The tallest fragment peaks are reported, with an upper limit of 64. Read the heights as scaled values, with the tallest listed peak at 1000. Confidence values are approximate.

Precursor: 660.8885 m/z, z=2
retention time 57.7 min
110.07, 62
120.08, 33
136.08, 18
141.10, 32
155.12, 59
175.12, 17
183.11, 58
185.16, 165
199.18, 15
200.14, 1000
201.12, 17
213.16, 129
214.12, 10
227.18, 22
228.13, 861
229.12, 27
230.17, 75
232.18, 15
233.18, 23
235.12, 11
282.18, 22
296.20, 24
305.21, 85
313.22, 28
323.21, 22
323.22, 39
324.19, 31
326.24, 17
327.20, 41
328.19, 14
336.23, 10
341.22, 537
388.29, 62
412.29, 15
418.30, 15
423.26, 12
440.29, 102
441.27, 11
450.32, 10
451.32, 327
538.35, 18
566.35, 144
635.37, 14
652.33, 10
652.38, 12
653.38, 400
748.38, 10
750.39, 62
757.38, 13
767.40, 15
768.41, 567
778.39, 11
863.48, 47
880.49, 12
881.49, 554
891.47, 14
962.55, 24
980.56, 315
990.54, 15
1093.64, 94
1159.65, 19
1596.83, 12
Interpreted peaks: 185.16 -> int(IV-CO), 199.18 -> int(II-CO), 200.14 -> a2, 201.12 -> int(LD-CO), 213.16 -> int(IV), 227.18 -> int(II), 228.13 -> b2, 229.12 -> int(LD), 305.21 -> intact tag, 313.22 -> a3, 323.21 -> b3-H2O, 324.19 -> b3-NH3, 326.24 -> int(IIV), 328.19 -> int(VLD), 341.22 -> b3, 412.29 -> a4, 423.26 -> b4-NH3, 440.29 -> b4, 441.27 -> int(IVLD), 451.32 -> y1, 566.35 -> y2, 635.37 -> y3-H2O, 652.38 -> precursor-NH3++, 653.38 -> y3, 750.39 -> y4-H2O, 768.41 -> y4, 863.48 -> y5-H2O, 881.49 -> y5, 962.55 -> y6-H2O, 980.56 -> y6, 1093.64 -> y7
Likeliest peptide: NIIVLDSDK[+304.2071] - firm, 99%
Formula: C52[13C]7H102N12[15N]2O19
Precursor error: +0.2 ppm
Intensity explained: 88%
Cleavages seen: 7 of 8
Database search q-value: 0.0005

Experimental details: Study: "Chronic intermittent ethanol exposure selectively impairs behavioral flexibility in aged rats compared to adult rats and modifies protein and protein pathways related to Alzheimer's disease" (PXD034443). The sample was sourced from Rattus norvegicus. Sample details: material: hippocampus; time: young adult (8 weeks old at start); tmt mix: ethanol gavage and water gavage rats; fraction: 18. Enzymatic digestion was performed using trypsin. The mass spectrometer used for acquisition was Q Exactive HF.